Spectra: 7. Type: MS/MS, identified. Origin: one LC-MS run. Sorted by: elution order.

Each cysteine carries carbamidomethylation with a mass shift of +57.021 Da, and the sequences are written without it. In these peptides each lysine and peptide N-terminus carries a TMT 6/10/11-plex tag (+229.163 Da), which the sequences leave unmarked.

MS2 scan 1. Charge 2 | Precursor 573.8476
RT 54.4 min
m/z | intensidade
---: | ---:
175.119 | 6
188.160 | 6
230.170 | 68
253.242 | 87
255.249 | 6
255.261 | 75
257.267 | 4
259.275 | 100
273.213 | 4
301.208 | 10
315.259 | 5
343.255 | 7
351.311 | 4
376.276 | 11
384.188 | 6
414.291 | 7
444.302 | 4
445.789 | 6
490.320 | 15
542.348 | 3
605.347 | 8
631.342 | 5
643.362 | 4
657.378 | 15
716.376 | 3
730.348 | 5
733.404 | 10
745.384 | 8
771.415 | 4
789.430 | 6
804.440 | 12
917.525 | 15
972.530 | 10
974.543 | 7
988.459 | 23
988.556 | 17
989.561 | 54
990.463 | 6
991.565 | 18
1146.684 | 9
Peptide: IADNAGK (prob. 0.90)
Annotation: {"y1": 376.276, "y5": 733.404, "y6": 804.440, "b1": 343.255, "b2": 414.291, "b4": 643.362, "b6": 771.415, "y5-17": 716.376, "a1": 315.259, "precursor": 1146.684, "intact tag": 230.170}

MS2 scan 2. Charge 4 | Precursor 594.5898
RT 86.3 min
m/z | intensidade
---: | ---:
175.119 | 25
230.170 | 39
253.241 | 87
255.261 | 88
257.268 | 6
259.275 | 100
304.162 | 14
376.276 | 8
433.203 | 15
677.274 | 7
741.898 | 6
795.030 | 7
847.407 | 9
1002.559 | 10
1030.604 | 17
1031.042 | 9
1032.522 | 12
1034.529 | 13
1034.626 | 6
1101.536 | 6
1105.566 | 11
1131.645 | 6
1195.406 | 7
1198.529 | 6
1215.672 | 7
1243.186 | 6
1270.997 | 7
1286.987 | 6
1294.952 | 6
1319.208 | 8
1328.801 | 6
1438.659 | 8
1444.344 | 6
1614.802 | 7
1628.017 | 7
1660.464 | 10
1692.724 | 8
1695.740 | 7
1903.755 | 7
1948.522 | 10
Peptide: KLEAEQIAKEDEER (prob. 0.90)
Annotation: {"y1": 175.119, "y2": 304.162, "y3": 433.203, "y5": 677.274, "y6": 1034.529, "y7": 1105.566, "intact tag": 230.170}

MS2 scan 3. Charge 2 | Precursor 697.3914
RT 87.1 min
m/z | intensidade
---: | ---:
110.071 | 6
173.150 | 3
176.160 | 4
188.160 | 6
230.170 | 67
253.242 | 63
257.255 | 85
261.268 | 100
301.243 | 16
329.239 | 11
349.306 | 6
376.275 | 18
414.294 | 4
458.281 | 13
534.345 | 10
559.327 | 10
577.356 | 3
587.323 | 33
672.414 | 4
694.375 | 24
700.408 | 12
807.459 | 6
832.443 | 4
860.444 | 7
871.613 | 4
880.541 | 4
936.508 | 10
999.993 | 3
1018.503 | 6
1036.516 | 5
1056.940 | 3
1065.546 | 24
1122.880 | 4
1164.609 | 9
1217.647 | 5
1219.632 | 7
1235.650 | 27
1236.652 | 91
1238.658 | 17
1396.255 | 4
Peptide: VEEICGTK (prob. 0.99)
Annotation: {"y1": 376.275, "y3": 534.345, "y4": 694.375, "y5": 807.459, "y6": 936.508, "y7": 1065.546, "b1": 329.239, "b2": 458.281, "b3": 587.323, "b4": 700.408, "b5": 860.444, "b7": 1018.503, "a1": 301.243, "a3": 559.327, "a4": 672.414, "a5": 832.443, "intact tag": 230.170}

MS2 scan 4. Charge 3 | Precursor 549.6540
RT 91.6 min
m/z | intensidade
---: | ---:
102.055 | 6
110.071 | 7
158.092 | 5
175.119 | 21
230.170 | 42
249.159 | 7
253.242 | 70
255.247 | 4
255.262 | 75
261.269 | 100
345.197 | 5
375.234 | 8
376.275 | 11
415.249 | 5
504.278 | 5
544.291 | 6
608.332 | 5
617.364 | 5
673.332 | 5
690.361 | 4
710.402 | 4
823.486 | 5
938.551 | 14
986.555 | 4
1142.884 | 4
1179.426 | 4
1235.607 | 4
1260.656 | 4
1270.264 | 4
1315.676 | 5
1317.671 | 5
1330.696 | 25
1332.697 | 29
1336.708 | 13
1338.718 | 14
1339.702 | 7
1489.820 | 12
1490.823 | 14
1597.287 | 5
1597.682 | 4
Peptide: GGAEEKIESLR (prob. 0.90)
Annotation: {"y1": 175.119, "y3": 375.234, "y4": 504.278, "y5": 617.364, "b3": 415.249, "b4": 544.291, "b5": 673.332, "y1-17": 158.092, "y8-17(2+)": 608.332, "imm. E": 102.055, "intact tag": 230.170}

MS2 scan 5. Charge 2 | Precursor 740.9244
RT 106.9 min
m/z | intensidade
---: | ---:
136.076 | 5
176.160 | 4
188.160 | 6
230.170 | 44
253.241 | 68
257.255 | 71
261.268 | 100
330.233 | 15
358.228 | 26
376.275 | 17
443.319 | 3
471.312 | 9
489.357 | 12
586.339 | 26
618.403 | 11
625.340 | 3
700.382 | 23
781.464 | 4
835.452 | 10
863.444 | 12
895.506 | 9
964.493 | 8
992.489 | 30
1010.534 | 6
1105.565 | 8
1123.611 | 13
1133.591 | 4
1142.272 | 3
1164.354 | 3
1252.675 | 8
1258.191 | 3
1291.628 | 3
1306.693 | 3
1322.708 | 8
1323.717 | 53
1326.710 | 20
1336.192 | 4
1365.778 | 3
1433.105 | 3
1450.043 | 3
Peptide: QLDNYEIK (prob. 0.99)
Annotation: {"y1": 376.275, "y2": 489.357, "y3": 618.403, "y4": 781.464, "y5": 895.506, "y6": 1010.534, "y7": 1123.611, "b1": 358.228, "b2": 471.312, "b3": 586.339, "b4": 700.382, "b5": 863.444, "b6": 992.489, "b7": 1105.565, "a1": 330.233, "a2": 443.319, "a5": 835.452, "a6": 964.493, "imm. Y": 136.076, "intact tag": 230.170}

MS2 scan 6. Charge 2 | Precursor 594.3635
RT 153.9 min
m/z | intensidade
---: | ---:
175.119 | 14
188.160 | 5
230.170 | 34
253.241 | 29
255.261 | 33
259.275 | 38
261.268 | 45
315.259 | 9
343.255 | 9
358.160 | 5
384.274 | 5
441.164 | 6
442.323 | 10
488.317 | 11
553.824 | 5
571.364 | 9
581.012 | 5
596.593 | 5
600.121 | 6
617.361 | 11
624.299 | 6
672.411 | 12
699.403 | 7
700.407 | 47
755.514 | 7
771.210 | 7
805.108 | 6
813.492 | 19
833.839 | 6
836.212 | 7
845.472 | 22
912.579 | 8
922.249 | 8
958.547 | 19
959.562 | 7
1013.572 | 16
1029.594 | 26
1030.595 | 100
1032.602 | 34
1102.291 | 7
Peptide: IVEELLSR (prob. 0.99)
Annotation: {"y1": 175.119, "y4": 488.317, "y5": 617.361, "y7": 845.472, "b1": 343.255, "b2": 442.323, "b3": 571.364, "b4": 700.407, "b5": 813.492, "a1": 315.259, "a4": 672.411, "internal VEE": 358.160, "intact tag": 230.170}

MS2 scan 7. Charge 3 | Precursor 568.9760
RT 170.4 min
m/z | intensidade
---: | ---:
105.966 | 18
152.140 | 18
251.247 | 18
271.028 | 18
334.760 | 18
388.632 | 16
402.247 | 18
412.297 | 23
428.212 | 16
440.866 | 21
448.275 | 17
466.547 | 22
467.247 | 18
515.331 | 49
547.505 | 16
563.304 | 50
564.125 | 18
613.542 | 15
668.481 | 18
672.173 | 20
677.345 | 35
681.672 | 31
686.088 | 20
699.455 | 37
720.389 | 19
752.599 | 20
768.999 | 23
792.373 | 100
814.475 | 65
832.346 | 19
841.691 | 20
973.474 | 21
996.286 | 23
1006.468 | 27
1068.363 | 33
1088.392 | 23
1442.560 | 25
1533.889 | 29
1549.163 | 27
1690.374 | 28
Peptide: AFDNDVDAILQVR (prob. 0.99)
Annotation: {"y3": 402.247, "y4": 515.331, "y6": 699.455, "y7": 814.475, "b2": 448.275, "b3": 563.304, "b4": 677.345, "b5": 792.373, "b7": 1006.468}

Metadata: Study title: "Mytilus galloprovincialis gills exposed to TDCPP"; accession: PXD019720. The biological material was derived from Mytilus galloprovincialis. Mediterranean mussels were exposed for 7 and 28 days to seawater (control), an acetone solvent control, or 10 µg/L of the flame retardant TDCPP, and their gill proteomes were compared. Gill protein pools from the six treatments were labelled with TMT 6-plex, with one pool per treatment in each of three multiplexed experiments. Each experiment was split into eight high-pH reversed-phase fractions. Sample details: run type: fraction series; material: gills; mixed conditions: control, solvent control (acetone) and TDCPP 10 µg/L at 7 and 28 days; extract: high pH reversed-phase peptide fraction; fraction: fraction 4. Proteins were digested with trypsin. The instrument used was LTQ Orbitrap Elite.